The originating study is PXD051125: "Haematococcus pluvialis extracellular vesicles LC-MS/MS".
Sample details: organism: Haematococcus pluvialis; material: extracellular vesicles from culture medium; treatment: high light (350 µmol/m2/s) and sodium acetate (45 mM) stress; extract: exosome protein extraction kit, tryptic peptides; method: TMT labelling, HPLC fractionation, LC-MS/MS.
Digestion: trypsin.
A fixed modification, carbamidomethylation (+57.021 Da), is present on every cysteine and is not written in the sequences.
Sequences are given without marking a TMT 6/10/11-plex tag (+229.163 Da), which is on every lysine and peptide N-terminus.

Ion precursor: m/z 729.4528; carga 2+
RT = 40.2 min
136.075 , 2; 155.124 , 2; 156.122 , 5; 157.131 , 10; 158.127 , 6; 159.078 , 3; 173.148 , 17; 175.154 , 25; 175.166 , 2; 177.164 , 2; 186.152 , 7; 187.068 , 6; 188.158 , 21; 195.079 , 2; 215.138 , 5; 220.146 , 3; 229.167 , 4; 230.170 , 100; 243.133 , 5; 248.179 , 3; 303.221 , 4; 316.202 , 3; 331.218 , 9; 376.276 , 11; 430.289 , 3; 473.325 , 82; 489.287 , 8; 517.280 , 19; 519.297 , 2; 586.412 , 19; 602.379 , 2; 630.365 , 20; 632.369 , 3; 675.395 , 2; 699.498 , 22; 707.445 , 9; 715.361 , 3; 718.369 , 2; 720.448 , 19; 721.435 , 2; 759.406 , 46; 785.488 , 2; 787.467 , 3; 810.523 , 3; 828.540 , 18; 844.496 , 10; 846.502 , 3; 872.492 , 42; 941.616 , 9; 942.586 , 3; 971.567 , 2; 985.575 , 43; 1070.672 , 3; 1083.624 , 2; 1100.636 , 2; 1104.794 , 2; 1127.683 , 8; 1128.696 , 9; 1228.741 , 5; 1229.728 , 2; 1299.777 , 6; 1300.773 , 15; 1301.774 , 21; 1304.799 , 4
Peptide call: TGELEILPK
Confidence in the match: 99%
Mods: only the fixed ones; Chemical formula: C61[13C]8H118N12[15N]2O19; Monoisotopic mass: 1456.8907 Da; Precursor error: +0.3 ppm; Explained intensity: 70%; Cleavages seen: 8 of 8; From protein: valine--tRNA ligase (HaLaN_07391, A0A699YRE2); Position in protein: 156-164
Ion assignments: 376.276 is y1+; 473.325 is y2+; 586.412 is y3+; 699.498 is y4+; 828.540 is y5+; 941.616 is y6+; 1070.672 is y7+; 1127.683 is y8+; 331.218 is b1+; 517.280 is b3+; 630.365 is b4+; 759.406 is b5+; 872.492 is b6+; 985.575 is b7+; 810.523 is y5-H2O+; 303.221 is a1+; 489.287 is a3+; 844.496 is a6+; 720.448 is precursor-H2O++; 215.138 is internal EL-CO; 243.133 is internal EL; 230.170 is whole tag; 1128.696 is y8+ isotope